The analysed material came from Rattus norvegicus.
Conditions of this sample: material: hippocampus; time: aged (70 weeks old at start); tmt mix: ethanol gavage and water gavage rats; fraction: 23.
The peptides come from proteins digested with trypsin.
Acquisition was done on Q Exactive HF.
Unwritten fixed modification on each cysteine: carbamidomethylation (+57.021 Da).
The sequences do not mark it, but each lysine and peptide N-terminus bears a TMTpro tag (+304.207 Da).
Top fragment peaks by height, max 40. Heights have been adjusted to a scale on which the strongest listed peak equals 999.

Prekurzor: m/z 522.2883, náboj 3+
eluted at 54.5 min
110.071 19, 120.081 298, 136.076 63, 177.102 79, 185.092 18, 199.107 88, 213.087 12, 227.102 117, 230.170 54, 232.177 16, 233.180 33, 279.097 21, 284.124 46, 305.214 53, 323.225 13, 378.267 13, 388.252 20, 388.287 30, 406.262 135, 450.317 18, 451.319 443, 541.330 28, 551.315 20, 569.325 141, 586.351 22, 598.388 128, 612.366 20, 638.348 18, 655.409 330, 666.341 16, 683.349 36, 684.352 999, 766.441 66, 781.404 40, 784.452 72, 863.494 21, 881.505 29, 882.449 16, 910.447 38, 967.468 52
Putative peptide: TYDPEGFK, 99%
Bonds covered: 7 of 7 | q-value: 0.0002 | Protein's organism: Rattus norvegicus
Annotated peaks:
120.081 imm. F
136.076 imm. Y
185.092 int DP-CO
199.107 int PE-CO
213.087 int DP
227.102 int PE
279.097 int YD
284.124 int PEG
305.214 intact tag
378.267 a_1
406.262 b_1
451.319 y_1
541.330 a_2
551.315 b_2-H2O
569.325 b_2
598.388 y_2
655.409 y_3
666.341 b_3-H2O
684.352 b_3
766.441 y_4-H2O
781.404 b_4
784.452 y_4
863.494 y_5-H2O
881.505 y_5
882.449 a_5
910.447 b_5
967.468 b_6